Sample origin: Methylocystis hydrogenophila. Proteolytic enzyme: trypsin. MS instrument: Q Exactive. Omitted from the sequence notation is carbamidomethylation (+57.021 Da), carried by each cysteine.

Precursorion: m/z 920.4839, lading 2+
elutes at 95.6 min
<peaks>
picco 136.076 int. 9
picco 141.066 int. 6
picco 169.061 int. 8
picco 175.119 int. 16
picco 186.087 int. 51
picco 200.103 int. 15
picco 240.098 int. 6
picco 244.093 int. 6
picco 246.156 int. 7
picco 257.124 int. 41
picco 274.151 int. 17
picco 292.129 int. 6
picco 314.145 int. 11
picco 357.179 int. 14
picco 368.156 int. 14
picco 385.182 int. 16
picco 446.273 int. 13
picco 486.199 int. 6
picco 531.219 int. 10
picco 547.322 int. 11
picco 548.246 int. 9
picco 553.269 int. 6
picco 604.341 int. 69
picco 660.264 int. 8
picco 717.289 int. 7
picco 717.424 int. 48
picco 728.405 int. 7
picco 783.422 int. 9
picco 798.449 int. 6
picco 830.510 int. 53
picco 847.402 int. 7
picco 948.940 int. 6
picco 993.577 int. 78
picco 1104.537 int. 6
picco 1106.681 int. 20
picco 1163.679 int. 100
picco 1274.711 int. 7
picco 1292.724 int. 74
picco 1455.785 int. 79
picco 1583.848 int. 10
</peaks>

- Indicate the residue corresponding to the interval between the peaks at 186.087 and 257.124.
  The residue matching the gap of 71.037 is alanine (A), residue mass 71.037.

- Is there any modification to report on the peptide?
  Modifications to report: none.

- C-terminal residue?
  That is arginine (R).

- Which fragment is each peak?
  {"y1 +R": 175.119, "y2 +A": 246.156, "y4 +SI": 446.273, "y5 +T": 547.322, "y6 +G": 604.341, "y7 +L": 717.424, "y8 +L": 830.510, "y9 +Y": 993.577, "y11 +GL": 1163.679, "y12 +E": 1292.724, "y13 +Y": 1455.785, "y14 +Q": 1583.848, "b2 +AN": 186.087, "b3 +A": 257.124, "b4 +Q": 385.182, "b5 +Y": 548.246, "b8 +EGL": 847.402, "y12-H2O": 1274.711, "y14-H2O++": 783.422, "b2-NH3": 169.061, "b3-NH3": 240.098, "b4-NH3": 368.156, "b5-NH3": 531.219, "b6-NH3": 660.264, "b7-NH3": 717.289, "int AQ": 200.103, "int QY": 292.129, "int NAQ": 314.145, "Y immonium": 136.076}

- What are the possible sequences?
  ANAQYEGLYLLGTSIAR (99%)